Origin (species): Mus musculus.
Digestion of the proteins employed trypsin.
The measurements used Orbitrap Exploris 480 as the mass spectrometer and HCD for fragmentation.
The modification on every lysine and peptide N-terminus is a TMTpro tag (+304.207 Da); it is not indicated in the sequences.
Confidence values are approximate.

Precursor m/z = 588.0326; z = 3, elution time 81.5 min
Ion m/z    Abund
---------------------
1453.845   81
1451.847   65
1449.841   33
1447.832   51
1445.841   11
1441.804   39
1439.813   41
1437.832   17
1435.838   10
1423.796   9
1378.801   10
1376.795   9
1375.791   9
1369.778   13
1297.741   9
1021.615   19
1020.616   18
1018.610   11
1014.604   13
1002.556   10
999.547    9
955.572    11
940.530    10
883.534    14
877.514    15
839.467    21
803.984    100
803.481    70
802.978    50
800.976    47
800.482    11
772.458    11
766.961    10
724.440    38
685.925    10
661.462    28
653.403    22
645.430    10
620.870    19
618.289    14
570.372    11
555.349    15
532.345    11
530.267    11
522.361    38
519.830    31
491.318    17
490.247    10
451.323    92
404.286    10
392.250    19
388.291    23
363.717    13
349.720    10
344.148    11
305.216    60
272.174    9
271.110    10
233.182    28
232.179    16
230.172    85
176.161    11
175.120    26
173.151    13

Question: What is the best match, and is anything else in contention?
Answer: SVKDAMAK (near certain, 99%)

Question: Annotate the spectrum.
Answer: 451.323 (y1), 522.361 (y2), 653.403 (y3), 724.440 (y4), 839.467 (y5), 685.925 (y7++), 392.250 (b1), 491.318 (b2), 519.830 (b4++), 555.349 (b5++), 620.870 (b6++), 305.216 (cleaved tag)

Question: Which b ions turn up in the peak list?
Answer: b1, b2, b4, b5 and b6.

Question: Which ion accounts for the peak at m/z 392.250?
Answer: m/z 392.250 is labelled b1, which refers to the first residue (S), charge 1+.

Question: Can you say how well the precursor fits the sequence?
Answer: By calculation the m/z is 588.0286, which means an error of +6.8 ppm.

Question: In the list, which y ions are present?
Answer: y1, y2, y3, y4, y5 and y7.